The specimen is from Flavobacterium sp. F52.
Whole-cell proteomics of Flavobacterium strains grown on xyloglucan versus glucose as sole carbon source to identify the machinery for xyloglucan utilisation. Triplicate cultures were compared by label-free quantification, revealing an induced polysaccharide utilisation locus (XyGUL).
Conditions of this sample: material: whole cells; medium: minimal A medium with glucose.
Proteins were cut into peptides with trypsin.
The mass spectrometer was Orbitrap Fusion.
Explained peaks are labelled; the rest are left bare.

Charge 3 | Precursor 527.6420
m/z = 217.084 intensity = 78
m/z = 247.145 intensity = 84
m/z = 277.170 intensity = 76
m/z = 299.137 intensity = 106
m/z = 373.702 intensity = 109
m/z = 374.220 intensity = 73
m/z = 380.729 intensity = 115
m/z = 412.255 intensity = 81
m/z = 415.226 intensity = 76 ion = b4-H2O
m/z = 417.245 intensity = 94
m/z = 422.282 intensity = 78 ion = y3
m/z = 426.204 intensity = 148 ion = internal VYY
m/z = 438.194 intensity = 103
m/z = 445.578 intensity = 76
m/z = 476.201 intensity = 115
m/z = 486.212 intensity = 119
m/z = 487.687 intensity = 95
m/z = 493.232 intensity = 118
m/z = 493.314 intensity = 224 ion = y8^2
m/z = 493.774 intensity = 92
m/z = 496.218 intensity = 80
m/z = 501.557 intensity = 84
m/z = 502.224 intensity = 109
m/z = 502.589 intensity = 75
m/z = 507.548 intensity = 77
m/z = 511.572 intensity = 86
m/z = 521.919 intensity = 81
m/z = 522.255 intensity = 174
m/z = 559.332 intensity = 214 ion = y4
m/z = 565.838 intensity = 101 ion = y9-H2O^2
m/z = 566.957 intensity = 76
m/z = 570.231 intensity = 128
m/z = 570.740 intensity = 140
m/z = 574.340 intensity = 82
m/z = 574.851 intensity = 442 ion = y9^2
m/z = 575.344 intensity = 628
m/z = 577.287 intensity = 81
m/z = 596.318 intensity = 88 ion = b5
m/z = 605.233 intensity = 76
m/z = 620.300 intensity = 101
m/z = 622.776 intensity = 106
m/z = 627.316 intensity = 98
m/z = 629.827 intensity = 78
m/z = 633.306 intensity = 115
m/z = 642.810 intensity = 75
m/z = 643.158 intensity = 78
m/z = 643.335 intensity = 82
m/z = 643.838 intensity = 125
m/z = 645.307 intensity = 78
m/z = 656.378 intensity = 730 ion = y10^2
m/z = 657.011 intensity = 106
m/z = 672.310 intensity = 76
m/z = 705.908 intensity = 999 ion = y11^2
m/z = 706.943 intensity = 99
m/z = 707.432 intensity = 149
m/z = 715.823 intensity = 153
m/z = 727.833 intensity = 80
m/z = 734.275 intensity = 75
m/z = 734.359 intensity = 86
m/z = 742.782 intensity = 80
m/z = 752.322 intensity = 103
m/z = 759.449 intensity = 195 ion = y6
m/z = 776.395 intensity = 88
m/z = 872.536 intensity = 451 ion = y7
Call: AVVYYLLTVHFKK
P(correct): 0.99
Alternatives: n/a
Modified residues: none | Molecular formula: C79H121N17O17 | Explained intensity: 40% | Bonds covered: 8 of 12 | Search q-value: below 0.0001 | From protein: DUF2853 domain containing protein (NU08_2313, A0A1G5FN52) | Protein positions: 96-108 | Precursor neutral mass: 1579.904 Da | Order taken from the database: A1-V2, T8-V9, F11-K13